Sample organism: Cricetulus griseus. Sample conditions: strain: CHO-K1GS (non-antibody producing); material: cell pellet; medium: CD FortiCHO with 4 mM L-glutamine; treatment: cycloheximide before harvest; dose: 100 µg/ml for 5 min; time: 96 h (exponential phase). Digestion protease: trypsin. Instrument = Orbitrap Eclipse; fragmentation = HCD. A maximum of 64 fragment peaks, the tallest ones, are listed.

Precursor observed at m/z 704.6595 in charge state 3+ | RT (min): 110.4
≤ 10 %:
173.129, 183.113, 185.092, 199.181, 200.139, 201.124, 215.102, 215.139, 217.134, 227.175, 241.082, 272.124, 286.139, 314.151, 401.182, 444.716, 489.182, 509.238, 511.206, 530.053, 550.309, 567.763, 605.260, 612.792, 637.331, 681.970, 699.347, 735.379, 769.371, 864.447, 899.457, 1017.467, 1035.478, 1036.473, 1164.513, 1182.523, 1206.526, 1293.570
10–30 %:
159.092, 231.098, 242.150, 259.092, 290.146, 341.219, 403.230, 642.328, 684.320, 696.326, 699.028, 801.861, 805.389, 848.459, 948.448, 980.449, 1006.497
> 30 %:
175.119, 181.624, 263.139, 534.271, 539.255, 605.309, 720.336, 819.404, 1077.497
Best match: IQVWDYTEEEVDAMLDR [99%]
Elemental formula: C92H138N22O33S; Monoisotopic mass: 2110.9517 Da; Backbone bonds with an ion: 14 of 16
Fragment matches:
159.09 → W immonium
175.12 → y1+
215.10 → int(VD)
231.10 → int(TE)
241.08 → int(EE-H2O)
242.15 → b2+
259.09 → int(EE)
286.14 → int(VDA)
290.15 → y2+
341.22 → b3+
401.18 → int(VWD)
403.23 → y3+
489.18 → int(TEEE)
534.27 → y4+
605.31 → y5+
642.33 → b5+
720.34 → y6+
805.39 → b6+
819.40 → y7+
948.45 → y8+
1017.47 → b8-H2O+
1035.48 → b8+
1036.47 → b8+ M+1
1077.50 → y9+
1164.51 → b9+
1206.53 → y10+
1293.57 → b10+